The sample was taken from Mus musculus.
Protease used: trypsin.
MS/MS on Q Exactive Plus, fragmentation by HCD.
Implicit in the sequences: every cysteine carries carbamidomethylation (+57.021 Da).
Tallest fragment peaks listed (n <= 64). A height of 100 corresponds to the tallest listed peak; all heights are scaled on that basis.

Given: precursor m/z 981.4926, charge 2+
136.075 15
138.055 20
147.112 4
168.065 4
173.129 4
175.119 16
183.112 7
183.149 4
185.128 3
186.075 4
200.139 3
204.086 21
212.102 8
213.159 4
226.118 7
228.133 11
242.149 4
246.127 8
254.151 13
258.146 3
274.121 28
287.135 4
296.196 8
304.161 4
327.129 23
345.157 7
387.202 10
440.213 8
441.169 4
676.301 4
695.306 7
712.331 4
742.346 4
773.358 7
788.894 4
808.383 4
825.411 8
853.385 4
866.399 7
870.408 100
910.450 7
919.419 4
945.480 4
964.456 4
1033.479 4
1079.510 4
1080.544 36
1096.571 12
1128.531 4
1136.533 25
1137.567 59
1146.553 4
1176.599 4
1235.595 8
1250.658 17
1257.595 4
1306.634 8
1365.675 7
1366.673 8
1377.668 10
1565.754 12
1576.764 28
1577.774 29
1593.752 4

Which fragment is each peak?
y1 +R 175.119; y2 +E 304.161; y5 +GWE 676.301; y6 +P 773.358; y7 +P 870.408; y9 +PL 1080.544; y10 +G 1137.567; y11 +L 1250.658; y12 +D 1365.675; y14 +PN 1576.764; y14 2+ 788.894; b7 712.331; b8 +L 825.411; y2-NH3 287.135; y7-NH3 853.385; b3-H2O 254.151; b7-NH3 695.306; b8-NH3 808.383; int LN-CO 200.139; int NP 212.102; int LN 228.133; int PND 327.129; int PNDL 440.213; int NPND 441.169; y12 isotope 1366.673; y14 isotope 1577.774

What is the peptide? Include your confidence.
ASLNPNDLGPLPPGWEER
Confidence: very high
Could also be: none in contention

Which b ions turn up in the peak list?
b7 and b8.

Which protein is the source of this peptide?
E3 ubiquitin-protein ligase NEDD4-like (Nedd4l, Q8CFI0), residues 569 to 586.

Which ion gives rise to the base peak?
Peak m/z 870.408 -> y7: the last 7 residues (PPGWEER), charge 1+.

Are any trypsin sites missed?
There are none.